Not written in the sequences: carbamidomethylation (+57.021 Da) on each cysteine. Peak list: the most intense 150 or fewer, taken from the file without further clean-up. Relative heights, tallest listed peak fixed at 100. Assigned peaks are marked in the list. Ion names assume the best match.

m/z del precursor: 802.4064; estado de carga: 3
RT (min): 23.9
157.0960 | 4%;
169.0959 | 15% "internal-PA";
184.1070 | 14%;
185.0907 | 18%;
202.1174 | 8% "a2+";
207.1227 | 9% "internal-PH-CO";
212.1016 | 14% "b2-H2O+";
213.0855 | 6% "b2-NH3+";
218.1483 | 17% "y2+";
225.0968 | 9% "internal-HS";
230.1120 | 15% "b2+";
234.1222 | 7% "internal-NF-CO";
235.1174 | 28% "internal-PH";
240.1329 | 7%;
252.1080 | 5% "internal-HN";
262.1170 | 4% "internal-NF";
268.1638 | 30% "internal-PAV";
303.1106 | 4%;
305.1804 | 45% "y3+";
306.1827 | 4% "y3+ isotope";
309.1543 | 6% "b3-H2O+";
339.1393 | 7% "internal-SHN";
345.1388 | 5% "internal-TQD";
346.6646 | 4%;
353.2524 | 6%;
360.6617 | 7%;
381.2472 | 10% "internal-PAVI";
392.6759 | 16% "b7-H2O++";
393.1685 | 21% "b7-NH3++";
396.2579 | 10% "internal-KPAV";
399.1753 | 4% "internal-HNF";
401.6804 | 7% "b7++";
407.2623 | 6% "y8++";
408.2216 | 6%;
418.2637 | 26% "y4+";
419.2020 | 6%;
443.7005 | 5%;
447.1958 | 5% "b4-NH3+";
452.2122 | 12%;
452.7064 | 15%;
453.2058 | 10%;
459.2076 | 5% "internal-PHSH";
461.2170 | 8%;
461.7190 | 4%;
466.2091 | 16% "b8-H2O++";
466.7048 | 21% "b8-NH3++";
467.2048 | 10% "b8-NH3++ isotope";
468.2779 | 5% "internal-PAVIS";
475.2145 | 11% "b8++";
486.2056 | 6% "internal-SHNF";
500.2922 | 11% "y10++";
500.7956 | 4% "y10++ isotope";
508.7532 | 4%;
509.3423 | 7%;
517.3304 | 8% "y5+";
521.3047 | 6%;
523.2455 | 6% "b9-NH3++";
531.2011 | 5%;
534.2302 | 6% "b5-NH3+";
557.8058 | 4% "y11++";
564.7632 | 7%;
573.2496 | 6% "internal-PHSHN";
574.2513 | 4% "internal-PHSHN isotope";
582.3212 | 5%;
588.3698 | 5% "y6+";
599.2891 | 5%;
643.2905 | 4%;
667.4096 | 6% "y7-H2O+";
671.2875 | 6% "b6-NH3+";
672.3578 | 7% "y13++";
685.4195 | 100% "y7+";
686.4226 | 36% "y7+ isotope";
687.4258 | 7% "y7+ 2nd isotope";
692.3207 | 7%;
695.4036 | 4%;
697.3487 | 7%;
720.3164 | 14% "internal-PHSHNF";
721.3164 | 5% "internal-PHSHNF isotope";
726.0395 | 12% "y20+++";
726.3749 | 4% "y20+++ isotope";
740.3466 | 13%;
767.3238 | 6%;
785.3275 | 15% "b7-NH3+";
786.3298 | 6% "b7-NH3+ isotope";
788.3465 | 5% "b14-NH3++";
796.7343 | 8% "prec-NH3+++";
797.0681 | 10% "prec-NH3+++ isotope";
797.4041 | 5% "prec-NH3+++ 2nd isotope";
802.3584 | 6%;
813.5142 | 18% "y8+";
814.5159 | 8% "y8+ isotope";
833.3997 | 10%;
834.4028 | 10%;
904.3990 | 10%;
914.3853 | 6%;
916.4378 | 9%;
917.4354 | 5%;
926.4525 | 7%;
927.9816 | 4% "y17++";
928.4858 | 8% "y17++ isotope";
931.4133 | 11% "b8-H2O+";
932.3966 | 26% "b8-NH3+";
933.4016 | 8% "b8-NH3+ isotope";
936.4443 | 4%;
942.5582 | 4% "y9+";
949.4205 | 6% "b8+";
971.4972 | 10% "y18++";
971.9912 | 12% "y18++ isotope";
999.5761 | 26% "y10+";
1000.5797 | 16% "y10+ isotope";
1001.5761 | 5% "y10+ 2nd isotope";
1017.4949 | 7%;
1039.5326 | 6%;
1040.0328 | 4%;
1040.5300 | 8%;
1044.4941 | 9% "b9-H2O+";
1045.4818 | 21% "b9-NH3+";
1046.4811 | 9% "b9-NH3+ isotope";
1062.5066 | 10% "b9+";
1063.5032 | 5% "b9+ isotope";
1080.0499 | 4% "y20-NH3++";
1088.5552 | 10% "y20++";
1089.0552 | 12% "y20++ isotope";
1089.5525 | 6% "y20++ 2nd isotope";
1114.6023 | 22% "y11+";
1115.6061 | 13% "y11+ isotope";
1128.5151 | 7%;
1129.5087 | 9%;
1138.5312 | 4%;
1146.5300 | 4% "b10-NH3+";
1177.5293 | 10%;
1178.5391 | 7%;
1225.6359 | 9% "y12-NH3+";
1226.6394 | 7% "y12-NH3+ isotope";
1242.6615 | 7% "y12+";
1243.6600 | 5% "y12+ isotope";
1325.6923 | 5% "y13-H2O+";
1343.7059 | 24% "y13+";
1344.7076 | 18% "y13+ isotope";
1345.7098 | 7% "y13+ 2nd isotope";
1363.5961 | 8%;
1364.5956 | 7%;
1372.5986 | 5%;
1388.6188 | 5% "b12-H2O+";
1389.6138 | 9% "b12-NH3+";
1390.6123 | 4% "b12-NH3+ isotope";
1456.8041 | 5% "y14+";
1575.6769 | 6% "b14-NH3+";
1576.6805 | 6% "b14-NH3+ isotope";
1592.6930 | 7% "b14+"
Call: QTPHSHNFITQDGEKPAVISAK
ID confidence: 99%
PTMs: none; Formula: C105H165N31O34; Theoretical neutral mass: 2404.2135 Da; Share of listed intensity explained: 76%; Protein: FAD-dependent pyridine nucleotide-disulphide oxidoreductase (Fjoh_0929, A5FLF0); Location: 43-64; Protein's organism: Flavobacterium johnsoniae; Observed mass: 2404.197 Da

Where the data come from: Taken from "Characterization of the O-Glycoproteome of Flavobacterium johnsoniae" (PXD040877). The origin of the sample is Flavobacterium johnsoniae UW101. Sample conditions: strain: UW101; material: soluble fraction; extract: SDS-PAGE gel bands, trypsin digest. The enzyme used for digestion was trypsin. Analysis was carried out on Orbitrap Fusion Lumos.